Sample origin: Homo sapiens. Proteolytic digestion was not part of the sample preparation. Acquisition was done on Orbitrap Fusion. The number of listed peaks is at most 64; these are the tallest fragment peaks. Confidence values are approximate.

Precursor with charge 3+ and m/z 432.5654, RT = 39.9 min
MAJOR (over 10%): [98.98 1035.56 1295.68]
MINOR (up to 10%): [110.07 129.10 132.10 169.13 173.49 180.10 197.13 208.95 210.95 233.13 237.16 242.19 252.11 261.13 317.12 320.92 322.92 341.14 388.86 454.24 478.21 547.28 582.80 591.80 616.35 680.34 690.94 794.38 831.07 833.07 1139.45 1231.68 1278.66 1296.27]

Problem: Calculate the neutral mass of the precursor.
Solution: Subtract 1.00728 from the m/z and multiply the result by 3: 1294.674 Da.

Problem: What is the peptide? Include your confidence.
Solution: LM[+15.9949]LKNPENHAL [firm]

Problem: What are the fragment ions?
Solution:
| m/z | ion |
|---|---|
| 1295.68 | parent |
| 1035.56 | y9 |
| 591.80 | y10^2 |
| 680.34 | y6 |
| 110.07 | H immonium |
| 261.13 | b2 |
| 582.80 | b10^2 |
| 454.24 | y4 |
| 616.35 | b5 |
| 794.38 | y7 |
| 547.28 | b9^2 |
| 197.13 | b2-CH4SO |
| 233.13 | a2 |
| 132.10 | y1 |

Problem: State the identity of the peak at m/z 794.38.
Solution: The identity of the m/z 794.38 peak is y7: the last 7 residues (NPENHAL), charge 1+.

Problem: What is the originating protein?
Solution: General transcription factor 3C polypeptide 3 (GTF3C3, Q9Y5Q9), residues 725 to 735.

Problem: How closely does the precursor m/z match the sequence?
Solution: The expected m/z is 432.5641, making the error +3.1 ppm.